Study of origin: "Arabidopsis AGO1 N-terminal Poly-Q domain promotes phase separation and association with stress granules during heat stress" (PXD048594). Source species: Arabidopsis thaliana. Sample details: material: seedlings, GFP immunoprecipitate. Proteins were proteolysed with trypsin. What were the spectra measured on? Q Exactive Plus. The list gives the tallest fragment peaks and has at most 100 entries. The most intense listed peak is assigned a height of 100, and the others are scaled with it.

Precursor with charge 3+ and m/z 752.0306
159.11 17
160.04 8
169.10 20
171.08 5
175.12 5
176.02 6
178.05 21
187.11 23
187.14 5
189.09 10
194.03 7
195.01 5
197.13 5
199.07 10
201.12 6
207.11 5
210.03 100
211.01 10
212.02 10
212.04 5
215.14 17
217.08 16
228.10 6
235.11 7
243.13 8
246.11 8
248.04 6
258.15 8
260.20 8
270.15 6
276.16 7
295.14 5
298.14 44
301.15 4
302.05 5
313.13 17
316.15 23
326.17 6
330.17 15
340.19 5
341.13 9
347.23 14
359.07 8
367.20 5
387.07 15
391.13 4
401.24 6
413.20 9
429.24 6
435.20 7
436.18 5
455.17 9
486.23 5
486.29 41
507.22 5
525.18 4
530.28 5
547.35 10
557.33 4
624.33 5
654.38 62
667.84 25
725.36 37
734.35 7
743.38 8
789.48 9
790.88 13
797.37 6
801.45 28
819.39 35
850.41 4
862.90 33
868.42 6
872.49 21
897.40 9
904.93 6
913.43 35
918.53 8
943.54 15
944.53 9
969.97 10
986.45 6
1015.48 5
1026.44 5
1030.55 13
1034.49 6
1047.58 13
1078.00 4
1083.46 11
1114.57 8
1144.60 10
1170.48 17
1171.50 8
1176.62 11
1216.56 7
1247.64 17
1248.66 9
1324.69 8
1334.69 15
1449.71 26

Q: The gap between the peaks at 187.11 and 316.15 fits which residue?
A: Gap 129.04: glutamate (E), residue mass 129.04.

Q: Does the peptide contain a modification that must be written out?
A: Yes. What should be reported: deamidation on N9.

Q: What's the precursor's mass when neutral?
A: 2253.070 Da, obtained as 3 × (m/z − 1.00728).

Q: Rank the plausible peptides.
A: VSELTSGMN[Deamidated]SAEEENKSLSLK, 99%

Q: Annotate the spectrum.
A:
159.11	a2
169.10	b2-H2O
187.11	b2
228.10	internal-TSG-H2O
246.11	internal-TSG
260.20	y2
298.14	b3-H2O
316.15	b3
330.17	internal-SEL
347.23	y3
391.13	internal-SGMN[Deamidated]
401.24	a4
429.24	b4
530.28	b5
547.35	y5
624.33	y11²⁺
667.84	y12²⁺
725.36	y13²⁺
789.48	y7
790.88	y14²⁺
819.39	y15²⁺
862.90	y16²⁺
904.93	y17-NH3²⁺
913.43	y17²⁺
918.53	y8
969.97	y18²⁺
1030.55	y9-NH3
1034.49	y19²⁺
1047.58	y9
1078.00	y20²⁺
1176.62	y10
1247.64	y11
1334.69	y12
1449.71	y13

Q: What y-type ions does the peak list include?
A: y2, y3, y5, y7, y8, y9, y10, y11, y12, y13, y14, y15, y16, y17, y18, y19 and y20.